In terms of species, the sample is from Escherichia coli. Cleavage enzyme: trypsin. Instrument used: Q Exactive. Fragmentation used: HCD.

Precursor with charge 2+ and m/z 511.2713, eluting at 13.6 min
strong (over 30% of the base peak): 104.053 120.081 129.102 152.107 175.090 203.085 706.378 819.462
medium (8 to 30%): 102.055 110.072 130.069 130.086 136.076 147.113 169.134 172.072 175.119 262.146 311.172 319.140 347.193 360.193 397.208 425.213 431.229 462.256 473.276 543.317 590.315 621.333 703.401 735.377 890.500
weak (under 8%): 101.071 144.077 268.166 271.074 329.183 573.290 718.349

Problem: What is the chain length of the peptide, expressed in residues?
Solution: It contains 8 residues.

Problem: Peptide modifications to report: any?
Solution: Yes. On the peptide: crotonylation on K5.

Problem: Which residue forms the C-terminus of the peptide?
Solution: Lysine, K.

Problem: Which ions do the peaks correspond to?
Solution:
  102.055 immonium E
  104.053 immonium M
  129.102 y1-H2O+
  130.086 y1-NH3+
  136.076 immonium Y
  147.113 y1+
  175.090 a2+
  203.085 b2+
  268.166 int K(+68.03)A
  329.183 y3-H2O+
  347.193 y3+
  360.193 int YK(+68.03)
  397.208 int K(+68.03)AE
  431.229 int YK(+68.03)A
  473.276 int LYK(+68.03)
  543.317 y4+
  706.378 y5+
  819.462 y6+
  890.500 y7+

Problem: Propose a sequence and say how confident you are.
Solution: MALYK(+68.03)AEK (probable, 90%)

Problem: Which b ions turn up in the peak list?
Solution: b2.

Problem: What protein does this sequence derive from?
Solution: Membrane protein insertase YidC (yidC, P65625), residues 409 to 416.

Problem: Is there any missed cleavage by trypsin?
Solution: None present.